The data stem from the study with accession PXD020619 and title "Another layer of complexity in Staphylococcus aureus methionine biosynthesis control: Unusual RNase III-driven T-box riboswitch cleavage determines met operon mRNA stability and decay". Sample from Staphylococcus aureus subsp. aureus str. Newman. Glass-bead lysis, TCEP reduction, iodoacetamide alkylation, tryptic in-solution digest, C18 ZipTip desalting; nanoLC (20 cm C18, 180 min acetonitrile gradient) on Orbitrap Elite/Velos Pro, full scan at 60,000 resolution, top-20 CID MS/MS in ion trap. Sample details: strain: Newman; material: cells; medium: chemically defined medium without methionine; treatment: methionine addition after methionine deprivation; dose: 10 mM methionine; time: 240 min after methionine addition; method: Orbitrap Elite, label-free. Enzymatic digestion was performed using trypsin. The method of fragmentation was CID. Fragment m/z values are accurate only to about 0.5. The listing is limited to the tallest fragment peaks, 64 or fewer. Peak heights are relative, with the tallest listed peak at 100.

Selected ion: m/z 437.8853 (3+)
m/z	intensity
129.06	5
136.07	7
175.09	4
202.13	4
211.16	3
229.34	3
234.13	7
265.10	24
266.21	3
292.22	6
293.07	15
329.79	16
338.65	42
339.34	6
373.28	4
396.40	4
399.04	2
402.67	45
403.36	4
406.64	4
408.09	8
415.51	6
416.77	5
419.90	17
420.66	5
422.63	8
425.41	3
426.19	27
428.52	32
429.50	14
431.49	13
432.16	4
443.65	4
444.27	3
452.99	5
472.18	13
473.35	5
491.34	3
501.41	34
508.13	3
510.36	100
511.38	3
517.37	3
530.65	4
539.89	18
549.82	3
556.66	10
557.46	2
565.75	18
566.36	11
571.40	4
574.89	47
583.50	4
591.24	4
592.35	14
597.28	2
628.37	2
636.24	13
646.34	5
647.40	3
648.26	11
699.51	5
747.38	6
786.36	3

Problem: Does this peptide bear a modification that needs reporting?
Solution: No, nothing to report.

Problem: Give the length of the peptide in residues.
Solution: Residues: 11.

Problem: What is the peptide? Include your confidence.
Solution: YEDLDGKKESK (prob. 99%)

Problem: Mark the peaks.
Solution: {"234.13": "y2", "265.10": "a2", "293.07": "b2", "329.79": "y6-H2O^2", "338.65": "y6^2", "402.67": "b7-H2O^2 or b7-NH3^2", "408.09": "b3", "491.34": "y4", "501.41": "y9-H2O^2", "510.36": "y9^2", "539.89": "b9^2", "565.75": "y10-H2O^2", "574.89": "y10^2", "636.24": "b5"}

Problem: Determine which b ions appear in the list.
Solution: b2, b3, b5 and b9.

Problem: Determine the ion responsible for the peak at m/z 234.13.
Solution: At m/z 234.13: y2, corresponding to the last 2 residues (SK), charge 1+.